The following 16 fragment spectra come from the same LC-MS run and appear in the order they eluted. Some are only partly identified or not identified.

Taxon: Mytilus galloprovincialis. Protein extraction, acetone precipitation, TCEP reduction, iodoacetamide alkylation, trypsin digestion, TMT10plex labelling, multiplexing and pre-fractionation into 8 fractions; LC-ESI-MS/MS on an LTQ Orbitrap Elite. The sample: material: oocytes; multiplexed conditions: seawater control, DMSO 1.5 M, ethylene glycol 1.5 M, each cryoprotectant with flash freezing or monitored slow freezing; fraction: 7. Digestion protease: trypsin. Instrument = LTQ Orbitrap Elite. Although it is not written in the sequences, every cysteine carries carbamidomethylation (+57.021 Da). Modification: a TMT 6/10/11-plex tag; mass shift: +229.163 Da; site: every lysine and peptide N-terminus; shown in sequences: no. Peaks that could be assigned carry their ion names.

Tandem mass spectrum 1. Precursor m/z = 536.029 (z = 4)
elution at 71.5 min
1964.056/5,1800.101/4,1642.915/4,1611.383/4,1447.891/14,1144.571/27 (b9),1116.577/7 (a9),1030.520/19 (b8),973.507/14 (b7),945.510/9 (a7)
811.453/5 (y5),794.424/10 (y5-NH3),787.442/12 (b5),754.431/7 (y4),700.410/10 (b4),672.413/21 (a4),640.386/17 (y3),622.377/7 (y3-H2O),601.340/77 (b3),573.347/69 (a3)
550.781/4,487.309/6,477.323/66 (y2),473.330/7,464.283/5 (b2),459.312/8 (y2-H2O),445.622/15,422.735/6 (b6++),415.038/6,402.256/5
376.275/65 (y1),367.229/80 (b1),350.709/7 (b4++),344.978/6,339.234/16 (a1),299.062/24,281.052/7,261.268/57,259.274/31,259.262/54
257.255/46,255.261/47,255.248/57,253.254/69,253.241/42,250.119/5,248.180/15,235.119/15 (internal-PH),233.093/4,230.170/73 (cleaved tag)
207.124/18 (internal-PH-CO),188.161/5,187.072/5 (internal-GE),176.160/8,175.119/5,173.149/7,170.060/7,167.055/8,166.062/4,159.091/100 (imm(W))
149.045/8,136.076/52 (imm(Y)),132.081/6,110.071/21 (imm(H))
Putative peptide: HPHVSGEGNWGNYTK, probability 0.99
Modifications: only the fixed ones
Formula: C90[13C]8H143N25[15N]2O27
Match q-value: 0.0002

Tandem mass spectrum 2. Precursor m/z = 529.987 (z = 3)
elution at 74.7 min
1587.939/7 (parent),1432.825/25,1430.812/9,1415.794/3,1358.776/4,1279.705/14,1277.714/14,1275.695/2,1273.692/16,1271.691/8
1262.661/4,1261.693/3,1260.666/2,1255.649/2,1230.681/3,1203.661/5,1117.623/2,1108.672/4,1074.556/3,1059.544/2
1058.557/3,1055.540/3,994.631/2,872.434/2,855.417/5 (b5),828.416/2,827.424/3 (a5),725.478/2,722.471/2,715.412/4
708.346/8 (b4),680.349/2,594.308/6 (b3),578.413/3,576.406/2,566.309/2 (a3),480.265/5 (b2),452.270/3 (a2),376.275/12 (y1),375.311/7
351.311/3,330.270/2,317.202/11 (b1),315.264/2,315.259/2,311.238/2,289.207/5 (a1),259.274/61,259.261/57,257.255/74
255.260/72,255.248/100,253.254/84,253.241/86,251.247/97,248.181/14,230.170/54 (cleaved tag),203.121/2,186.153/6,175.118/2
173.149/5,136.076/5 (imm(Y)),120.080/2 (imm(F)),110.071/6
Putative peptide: SYNNFKK, probability 0.90
Modifications: only the fixed ones
Formula: C65[13C]12H121N14[15N]3O18
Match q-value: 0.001

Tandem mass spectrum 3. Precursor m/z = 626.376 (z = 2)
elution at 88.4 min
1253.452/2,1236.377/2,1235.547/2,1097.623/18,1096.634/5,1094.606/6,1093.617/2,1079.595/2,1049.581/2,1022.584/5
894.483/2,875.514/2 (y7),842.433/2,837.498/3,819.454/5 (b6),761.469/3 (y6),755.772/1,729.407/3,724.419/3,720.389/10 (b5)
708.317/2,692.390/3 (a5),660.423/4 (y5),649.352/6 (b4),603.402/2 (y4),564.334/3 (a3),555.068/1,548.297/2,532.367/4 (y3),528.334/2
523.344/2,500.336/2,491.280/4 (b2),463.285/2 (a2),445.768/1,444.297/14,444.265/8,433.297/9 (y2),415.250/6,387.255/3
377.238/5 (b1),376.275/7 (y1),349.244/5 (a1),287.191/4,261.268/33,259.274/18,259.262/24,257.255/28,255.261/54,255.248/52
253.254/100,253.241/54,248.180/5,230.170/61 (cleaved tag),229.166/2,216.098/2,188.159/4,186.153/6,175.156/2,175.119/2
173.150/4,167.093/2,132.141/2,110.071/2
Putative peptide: FNTGAVGK, probability 0.90
Modifications: only the fixed ones
Formula: C51[13C]8H96N12[15N]2O15
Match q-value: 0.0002

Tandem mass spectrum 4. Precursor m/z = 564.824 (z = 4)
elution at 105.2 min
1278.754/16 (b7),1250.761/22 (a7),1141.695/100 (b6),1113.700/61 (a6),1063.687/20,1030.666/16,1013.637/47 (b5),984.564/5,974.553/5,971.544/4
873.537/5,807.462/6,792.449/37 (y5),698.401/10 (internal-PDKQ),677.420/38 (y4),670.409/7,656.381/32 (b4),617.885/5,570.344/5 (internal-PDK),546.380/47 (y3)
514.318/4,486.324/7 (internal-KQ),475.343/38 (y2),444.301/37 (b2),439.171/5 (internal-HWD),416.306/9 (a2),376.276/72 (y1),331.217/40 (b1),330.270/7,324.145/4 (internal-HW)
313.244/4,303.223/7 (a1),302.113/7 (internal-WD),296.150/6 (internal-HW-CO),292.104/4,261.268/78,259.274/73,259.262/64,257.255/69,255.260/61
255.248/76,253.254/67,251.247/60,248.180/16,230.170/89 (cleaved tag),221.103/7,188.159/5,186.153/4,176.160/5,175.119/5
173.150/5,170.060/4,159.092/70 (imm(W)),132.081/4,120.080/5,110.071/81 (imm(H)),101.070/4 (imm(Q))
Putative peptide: TIPDKQHWDMAVK, probability 0.99
Modifications: only the fixed ones
Formula: C94[13C]12H169N22[15N]3O26S
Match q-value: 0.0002

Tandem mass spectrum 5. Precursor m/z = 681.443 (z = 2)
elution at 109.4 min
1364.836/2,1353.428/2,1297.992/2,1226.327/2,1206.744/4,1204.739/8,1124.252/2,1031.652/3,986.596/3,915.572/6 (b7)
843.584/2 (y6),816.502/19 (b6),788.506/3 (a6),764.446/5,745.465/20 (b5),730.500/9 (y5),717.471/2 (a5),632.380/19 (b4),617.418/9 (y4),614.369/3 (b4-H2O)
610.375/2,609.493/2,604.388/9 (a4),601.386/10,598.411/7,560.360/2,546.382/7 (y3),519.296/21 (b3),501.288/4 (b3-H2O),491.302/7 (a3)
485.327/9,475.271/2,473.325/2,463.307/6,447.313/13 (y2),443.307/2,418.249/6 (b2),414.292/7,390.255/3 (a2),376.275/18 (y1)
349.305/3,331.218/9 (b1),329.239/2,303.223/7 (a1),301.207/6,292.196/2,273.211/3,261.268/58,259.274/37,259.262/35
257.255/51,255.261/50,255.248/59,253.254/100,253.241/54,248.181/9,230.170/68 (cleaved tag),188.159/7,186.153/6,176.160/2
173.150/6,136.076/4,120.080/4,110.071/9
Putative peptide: TSTILAVAK, probability 0.99
Modifications: only the fixed ones
Formula: C56[13C]8H114N12[15N]2O17
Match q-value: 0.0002

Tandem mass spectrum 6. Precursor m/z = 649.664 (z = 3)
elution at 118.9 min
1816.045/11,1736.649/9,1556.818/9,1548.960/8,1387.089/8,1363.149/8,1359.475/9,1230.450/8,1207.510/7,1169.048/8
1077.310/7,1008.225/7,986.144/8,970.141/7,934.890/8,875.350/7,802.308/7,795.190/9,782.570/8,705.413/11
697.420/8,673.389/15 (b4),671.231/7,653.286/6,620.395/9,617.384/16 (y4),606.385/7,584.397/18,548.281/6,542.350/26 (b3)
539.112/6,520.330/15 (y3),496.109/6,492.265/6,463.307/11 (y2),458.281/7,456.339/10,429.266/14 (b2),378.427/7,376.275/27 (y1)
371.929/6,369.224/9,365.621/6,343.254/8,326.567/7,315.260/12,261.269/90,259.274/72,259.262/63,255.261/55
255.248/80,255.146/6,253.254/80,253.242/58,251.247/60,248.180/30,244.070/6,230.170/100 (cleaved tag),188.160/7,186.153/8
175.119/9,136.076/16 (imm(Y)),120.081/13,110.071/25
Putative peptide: AQIMM[Oxidation]MYDTPGSK, probability 0.50; or AQIMMM[Oxidation]YDTPGSK, probability 0.40
These differ only in where the modification sits.

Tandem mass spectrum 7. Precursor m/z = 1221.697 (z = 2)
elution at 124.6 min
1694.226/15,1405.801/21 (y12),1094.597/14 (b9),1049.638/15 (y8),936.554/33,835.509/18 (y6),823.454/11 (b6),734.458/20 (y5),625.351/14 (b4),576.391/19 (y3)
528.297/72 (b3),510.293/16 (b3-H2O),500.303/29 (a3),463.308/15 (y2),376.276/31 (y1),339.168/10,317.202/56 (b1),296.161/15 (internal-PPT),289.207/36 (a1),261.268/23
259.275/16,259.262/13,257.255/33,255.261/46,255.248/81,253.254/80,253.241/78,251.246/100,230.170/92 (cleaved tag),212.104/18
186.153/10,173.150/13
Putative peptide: SPNPPTLTGPTTITTGTLSK, probability 0.99
Modifications: only the fixed ones
Formula: C102[13C]8H186N24[15N]2O35
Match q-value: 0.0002

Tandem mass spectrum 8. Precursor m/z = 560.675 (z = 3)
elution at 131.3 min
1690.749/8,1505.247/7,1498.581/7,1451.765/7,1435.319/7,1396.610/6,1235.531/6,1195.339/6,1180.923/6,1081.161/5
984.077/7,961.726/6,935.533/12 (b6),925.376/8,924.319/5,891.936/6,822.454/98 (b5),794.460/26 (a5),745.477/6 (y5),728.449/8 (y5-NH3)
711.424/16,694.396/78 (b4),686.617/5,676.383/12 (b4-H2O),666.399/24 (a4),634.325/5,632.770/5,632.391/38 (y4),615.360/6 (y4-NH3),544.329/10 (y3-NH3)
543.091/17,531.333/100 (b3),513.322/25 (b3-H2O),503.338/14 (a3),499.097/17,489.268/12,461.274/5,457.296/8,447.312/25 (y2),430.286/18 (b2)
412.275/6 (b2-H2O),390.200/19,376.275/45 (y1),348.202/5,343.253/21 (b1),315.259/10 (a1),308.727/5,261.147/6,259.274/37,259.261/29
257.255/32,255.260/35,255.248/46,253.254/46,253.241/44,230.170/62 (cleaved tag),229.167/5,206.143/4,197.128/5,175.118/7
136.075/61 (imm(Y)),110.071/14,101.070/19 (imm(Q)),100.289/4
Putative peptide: LSTYQILANAK, probability 0.99
Modifications: only the fixed ones
Formula: C71[13C]8H132N16[15N]2O21
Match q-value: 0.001

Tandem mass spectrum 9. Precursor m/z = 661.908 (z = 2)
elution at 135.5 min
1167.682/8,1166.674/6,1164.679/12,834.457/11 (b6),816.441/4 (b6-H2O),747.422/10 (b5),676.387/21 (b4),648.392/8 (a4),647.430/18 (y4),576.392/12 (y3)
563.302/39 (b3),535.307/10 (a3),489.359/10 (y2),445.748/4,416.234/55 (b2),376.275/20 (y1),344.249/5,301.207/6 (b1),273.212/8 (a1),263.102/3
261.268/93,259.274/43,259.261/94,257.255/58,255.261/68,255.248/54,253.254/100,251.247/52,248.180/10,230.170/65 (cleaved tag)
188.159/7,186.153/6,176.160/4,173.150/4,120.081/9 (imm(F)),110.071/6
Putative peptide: ADFIASLK, probability 0.99
Modifications: only the fixed ones
Formula: C56[13C]8H105N11[15N]2O16
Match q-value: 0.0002

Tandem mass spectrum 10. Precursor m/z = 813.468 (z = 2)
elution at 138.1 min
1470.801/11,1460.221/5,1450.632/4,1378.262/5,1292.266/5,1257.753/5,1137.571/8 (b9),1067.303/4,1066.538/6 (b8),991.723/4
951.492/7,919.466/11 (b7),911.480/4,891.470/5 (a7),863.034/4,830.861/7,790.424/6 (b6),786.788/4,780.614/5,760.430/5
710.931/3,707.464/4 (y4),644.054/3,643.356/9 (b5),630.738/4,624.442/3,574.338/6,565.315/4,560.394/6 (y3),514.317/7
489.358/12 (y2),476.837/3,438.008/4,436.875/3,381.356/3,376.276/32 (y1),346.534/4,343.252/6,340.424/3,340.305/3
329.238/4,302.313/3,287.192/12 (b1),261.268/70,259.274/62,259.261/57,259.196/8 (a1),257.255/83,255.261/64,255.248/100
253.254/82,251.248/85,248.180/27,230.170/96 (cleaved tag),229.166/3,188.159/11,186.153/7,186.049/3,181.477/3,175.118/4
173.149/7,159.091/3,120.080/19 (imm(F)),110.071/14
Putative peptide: GPGTTFEFALK, probability 0.90
Modifications: only the fixed ones
Formula: C71[13C]8H122N14[15N]2O20
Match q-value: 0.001

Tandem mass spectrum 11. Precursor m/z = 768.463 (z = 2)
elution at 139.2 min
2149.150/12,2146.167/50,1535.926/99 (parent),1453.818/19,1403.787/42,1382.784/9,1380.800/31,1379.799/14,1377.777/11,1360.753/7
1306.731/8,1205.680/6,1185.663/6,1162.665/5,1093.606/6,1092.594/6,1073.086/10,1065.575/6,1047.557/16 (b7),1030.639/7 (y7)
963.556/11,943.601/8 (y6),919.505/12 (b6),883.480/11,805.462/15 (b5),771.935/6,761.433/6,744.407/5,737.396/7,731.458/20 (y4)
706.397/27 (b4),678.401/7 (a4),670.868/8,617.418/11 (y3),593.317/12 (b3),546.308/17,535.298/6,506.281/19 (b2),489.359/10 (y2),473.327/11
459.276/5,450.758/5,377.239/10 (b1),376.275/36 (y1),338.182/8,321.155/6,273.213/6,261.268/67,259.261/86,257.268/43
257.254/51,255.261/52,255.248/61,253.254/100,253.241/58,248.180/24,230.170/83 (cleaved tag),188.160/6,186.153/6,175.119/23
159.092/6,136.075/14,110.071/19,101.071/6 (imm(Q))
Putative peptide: FESLVNQIK, probability 0.90
Modifications: only the fixed ones
Formula: C65[13C]8H120N14[15N]2O19
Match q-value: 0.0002

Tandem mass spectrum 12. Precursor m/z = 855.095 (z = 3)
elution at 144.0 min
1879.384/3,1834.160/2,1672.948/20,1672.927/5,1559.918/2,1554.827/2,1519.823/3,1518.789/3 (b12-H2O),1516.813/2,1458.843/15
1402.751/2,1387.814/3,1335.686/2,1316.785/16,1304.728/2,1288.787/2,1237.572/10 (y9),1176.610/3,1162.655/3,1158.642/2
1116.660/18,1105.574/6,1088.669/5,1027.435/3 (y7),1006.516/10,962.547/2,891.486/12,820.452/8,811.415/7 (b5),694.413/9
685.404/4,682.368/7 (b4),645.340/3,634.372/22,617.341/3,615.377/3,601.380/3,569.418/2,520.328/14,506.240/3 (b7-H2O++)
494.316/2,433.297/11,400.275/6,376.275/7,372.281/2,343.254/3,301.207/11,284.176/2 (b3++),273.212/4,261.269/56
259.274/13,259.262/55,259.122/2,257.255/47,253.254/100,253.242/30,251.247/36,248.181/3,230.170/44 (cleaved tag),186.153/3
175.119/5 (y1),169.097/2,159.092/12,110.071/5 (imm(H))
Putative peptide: SIHDEMSILAPIYQCCQIR, probability 0.90
Modifications: only the fixed ones
Formula: C107[13C]4H180N29[15N]O33S3
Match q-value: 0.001

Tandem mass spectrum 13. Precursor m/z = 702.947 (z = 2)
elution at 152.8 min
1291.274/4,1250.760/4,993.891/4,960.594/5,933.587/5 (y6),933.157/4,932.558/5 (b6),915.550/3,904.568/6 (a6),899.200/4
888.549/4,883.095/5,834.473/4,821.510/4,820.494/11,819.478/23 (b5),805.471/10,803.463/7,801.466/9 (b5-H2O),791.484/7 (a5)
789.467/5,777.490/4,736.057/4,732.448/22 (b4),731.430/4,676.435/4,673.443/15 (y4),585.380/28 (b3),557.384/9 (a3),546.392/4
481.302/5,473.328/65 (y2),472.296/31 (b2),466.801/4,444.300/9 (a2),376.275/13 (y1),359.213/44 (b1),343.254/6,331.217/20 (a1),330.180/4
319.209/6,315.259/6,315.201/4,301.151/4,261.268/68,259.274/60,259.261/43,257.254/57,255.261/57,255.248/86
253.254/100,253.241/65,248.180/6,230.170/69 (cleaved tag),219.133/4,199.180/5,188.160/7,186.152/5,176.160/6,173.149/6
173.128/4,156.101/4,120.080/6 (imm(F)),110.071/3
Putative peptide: ELLFSLPK, probability 0.99
Modifications: only the fixed ones
Formula: C62[13C]8H115N11[15N]2O16
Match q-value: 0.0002

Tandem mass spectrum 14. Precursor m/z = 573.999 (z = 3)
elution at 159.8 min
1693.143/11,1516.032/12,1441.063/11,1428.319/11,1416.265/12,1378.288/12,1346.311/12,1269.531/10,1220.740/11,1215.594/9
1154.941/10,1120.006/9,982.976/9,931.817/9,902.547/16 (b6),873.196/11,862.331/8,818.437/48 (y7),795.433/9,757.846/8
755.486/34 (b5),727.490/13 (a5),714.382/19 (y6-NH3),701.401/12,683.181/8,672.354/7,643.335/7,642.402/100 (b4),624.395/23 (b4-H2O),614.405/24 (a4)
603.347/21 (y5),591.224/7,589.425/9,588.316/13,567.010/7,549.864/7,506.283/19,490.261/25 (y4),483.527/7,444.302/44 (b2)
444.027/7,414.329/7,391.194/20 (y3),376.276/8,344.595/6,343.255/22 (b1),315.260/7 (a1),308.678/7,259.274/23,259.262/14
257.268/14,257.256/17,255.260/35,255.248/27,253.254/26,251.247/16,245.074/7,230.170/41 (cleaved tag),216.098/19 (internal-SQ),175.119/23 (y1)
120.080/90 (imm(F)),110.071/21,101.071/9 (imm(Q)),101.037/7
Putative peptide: LTPTIFSQIVSER, probability 0.99
Modifications: only the fixed ones
Formula: C75[13C]4H131N18[15N]O23
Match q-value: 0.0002

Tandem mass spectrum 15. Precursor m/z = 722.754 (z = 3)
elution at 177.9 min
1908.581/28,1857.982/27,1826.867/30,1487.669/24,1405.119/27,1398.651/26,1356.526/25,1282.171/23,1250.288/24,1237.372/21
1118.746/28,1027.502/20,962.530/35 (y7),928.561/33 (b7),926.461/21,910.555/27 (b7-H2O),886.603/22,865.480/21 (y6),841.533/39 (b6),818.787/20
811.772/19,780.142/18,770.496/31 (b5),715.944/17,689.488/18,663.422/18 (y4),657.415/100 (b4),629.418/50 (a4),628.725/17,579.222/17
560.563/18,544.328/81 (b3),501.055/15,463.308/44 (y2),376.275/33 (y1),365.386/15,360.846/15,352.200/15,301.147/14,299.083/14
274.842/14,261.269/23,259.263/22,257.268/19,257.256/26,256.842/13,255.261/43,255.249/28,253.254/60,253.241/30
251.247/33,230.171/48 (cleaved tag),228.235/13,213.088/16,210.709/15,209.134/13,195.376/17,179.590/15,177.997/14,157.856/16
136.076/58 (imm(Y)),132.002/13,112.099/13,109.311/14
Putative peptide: LSNLLASYIPDSSLSK, probability 0.99
Modifications: only the fixed ones
Formula: C92[13C]8H166N20[15N]2O30
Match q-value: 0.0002

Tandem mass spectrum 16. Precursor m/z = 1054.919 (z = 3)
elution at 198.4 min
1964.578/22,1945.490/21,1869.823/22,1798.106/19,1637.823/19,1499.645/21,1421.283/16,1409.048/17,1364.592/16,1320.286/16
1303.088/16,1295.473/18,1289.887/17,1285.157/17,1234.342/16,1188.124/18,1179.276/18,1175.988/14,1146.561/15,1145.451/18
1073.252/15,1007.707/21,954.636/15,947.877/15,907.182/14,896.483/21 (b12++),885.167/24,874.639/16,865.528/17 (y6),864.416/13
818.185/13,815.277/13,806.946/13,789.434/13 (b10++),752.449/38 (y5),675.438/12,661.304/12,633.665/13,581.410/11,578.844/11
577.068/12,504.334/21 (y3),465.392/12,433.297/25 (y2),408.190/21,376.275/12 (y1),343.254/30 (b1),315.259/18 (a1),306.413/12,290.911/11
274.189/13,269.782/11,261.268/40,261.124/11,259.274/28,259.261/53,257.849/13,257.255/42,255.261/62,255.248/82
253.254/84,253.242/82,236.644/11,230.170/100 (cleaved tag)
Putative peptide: LFGSDDNKELVDPYFVLTFAGK, probability 0.90
Modifications: only the fixed ones
Formula: C140[13C]12H231N28[15N]3O41
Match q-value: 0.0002